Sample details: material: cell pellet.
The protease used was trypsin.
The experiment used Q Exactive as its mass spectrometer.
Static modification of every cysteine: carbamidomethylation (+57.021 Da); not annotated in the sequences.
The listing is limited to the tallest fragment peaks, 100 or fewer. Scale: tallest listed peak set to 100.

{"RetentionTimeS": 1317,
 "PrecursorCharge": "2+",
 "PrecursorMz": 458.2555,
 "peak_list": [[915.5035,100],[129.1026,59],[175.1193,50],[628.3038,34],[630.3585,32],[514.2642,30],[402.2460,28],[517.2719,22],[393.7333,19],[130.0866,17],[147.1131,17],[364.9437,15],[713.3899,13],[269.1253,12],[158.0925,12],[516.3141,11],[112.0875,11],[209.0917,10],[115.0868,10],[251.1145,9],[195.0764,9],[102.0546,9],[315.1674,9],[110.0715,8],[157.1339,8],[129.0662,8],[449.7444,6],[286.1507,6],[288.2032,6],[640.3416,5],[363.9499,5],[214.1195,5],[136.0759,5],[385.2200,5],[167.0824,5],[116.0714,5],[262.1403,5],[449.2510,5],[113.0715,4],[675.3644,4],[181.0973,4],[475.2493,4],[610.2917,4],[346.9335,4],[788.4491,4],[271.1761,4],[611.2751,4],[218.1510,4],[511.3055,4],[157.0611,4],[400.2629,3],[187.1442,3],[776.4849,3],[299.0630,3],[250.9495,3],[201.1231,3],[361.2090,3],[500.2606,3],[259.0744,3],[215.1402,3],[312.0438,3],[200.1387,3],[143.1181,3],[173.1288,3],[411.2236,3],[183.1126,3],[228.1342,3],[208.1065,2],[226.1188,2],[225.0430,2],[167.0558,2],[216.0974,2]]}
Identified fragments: 175.1193: y1 | 288.2032: y2 | 402.2460: y3 | 517.2719: y4 | 630.3585: y5 | 393.7333: y6 2+ | 286.1507: b2 | 514.2642: b4 | 628.3038: b5 | 158.0925: y1-NH3 | 271.1761: y2-NH3 | 385.2200: y3-NH3 | 269.1253: b2-NH3 | 610.2917: b5-H2O | 611.2751: b5-NH3 | 102.0546: a1 | 449.2510: precursor-H2O 2+ | 449.7444: precursor-NH3 2+ | 915.5035: precursor | 112.0875: Imm-R-NH3
Peptide: ERLDNIR (toss-up, 40%); or ERIDNLR (toss-up, 40%); or ERLDNLR (long shot, 15%)
Precursor neutral mass: 914.496 Da
Probable co-eluting peptide: KLTVNVDK, 2+, precursor 458.78. Ions: 147.1131: y1 | 262.1403: y2 | 361.2090: y3 | 475.2493: y4 | 675.3644: y6 | 788.4491: y7